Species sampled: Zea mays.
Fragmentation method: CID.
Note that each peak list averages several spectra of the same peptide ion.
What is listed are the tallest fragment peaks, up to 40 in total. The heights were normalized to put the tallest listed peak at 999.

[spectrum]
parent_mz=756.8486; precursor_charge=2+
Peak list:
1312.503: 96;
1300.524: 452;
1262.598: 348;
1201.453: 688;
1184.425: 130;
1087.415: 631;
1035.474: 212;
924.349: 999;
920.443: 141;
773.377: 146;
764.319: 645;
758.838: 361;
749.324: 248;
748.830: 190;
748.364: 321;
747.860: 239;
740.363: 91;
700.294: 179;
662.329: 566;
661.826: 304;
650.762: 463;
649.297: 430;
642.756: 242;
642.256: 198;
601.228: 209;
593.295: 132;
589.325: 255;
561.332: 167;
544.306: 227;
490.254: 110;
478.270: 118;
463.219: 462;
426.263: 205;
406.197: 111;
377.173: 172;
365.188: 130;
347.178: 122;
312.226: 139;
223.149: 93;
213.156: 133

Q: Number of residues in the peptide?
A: 13 residues.

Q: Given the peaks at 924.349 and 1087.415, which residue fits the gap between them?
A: Delta = 163.066; match: tyrosine (Y) (residue mass 163.063).

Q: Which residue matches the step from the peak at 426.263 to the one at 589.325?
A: The interval measures 163.062 and matches tyrosine (Y), residue mass 163.063.

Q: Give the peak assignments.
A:
  406.197 y4+
  463.219 y5+
  649.297 y6+
  764.319 y7+
  924.349 y8+
  1087.415 y9+
  1201.453 y10+
  601.228 y10++
  1300.524 y11+
  650.762 y11++
  700.294 y12++
  213.156 b2+
  312.226 b3+
  426.263 b4+
  589.325 b5+
  1184.425 y10-NH3+
  642.256 y11-NH3++
  561.332 a5+
  377.173 VNY internal
  642.756 y11-NH3++ isotope

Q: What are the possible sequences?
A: LVVNYC[Carbamidomethyl]DWGGSSR (0.99)

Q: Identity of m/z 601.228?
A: Ion: y10++. m/z: 601.228. Corresponds to the last 10 residues (NYCDWGGSSR), charge 2+.

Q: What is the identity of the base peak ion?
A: The peak at m/z 924.349 comes from y8+, that is, the last 8 residues (CDWGGSSR), charge 1+.